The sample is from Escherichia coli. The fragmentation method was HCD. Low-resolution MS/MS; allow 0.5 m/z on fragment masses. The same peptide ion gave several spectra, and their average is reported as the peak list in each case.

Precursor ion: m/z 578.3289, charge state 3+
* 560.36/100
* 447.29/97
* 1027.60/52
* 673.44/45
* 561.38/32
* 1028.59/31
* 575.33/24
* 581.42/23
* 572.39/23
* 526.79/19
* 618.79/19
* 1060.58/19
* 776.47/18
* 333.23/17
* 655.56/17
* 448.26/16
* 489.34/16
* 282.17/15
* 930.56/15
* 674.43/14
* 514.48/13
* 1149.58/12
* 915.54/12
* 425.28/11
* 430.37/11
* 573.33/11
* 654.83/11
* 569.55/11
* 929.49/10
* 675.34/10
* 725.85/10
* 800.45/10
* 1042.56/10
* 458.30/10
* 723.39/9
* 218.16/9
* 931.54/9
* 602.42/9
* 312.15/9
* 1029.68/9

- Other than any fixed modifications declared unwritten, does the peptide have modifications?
  Yes, it has cyclisation to pyroglutamate on E1, a heavy SILAC label on L4 and oxidation on M5.

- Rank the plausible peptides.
  E[-18.0106]ISL[+6.0201]M[+15.9949]KPGSLLINASR
Match probability: 99%
Competing matches: n/a

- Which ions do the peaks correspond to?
  y5 560.36; y4 447.29; y10 1027.60; y6 673.44; y5 13C 561.38; y10 13C 1028.59; precursor-H2O+++ 572.39; b10 1060.58; y3 333.23; y4 13C 448.26; y9 930.56; y6 13C 674.43; y10++ 514.48; y11-H2O++ 569.55; b9-H2O 929.49; b10-H2O 1042.56; y9 13C 931.54; b3 312.15

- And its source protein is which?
  D-3-phosphoglycerate dehydrogenase (serA, P0A9T0), residues 225 to 240.

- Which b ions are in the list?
  b3 and b10.